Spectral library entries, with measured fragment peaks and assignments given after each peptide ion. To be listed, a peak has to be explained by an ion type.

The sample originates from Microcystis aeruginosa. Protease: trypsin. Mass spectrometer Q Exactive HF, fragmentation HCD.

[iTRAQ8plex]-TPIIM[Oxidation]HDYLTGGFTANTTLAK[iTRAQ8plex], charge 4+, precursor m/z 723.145
110.072=18 [imm(H)]; 136.076=6 [imm(Y)]; 173.092=10 [internal-TA]; 186.088=7 [internal-AN]; 187.144=13 [internal-LT-28]; 198.087=12 [internal-NT-18];
215.139=6 [internal-LT]; 216.098=19 [internal-NT]; 253.093=8 [internal-HD]; 269.124=5 [internal-TAN-18]; 287.135=8 [internal-TAN]; 305.210=16 [tag ion];
406.258=52 [b1]; 451.316=77 [y1]; 522.353=100 [y2]; 564.804=41 [b7(2+)]; 616.395=19 [b3]; 635.437=38 [y3];
646.335=42 [b8(2+)]; 702.878=26 [b9(2+)]; 729.479=14 [b4]; 736.486=19 [y4]; 744.397=16 [b10-18(2+)]; 753.404=8 [b10(2+)];
772.907=7 [b11-18(2+)]; 781.909=6 [b11(2+)]; 810.422=33 [b12(2+)]; 837.538=6 [y5]; 876.513=8 [b5]; 883.957=7 [b13(2+)];
925.476=12 [b14-18(2+)]
Conf.: very strong, 99%

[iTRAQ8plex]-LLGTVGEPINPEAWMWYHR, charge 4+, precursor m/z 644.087
102.055=23 [imm(E)]; 110.071=12 [imm(H)]; 136.076=12 [imm(Y)]; 141.065=9 [internal-GT-18]; 157.097=9 [internal-VG]; 159.076=10 [internal-GT];
159.091=21 [imm(W)]; 175.119=36 [y1]; 183.149=83 [internal-PI-28]; 187.071=14 [internal-GE]; 199.107=11 [internal-EP-28]; 211.144=43 [internal-PI];
212.102=4 [internal-NP]; 227.102=22 [internal-EP]; 284.123=15 [internal-GEP]; 298.139=14 [internal-PEA]; 305.210=27 [tag ion]; 312.177=15 [y2];
325.187=38 [internal-PIN]; 341.145=4 [internal-NPE]; 390.297=10 [a1]; 418.293=100 [b1]; 475.238=13 [y3]; 531.376=25 [b2];
588.399=29 [b3]; 638.288=5 [y9(2+)]; 661.319=22 [y4]; 671.436=37 [b4-18]; 689.448=23 [b4]; 792.361=14 [y5];
978.448=18 [y6]; 1049.479=18 [y7]; 1275.573=41 [y9]; 1389.600=12 [y10]
Conf.: very strong, 99%

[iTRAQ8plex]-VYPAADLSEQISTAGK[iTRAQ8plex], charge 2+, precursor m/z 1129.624
136.076=7 [imm(Y)]; 355.161=6 [internal-PAAD]; 376.282=19 [a1]; 404.276=100 [b1]; 451.314=28 [y1]; 508.336=18 [y2];
539.343=20 [a2]; 567.340=39 [b2]; 579.370=8 [y3]; 680.421=7 [y4]; 767.455=17 [y5]; 880.535=7 [y6];
921.490=9 [b6]; 991.569=3 [y7-17]; 1137.645=4 [y8]; 1224.666=3 [y9]; 1225.672=3 [y9 M+1]; 1337.739=7 [y10];
1691.922=11 [y14]; 1854.970=4 [y15]
Conf.: very strong, 99%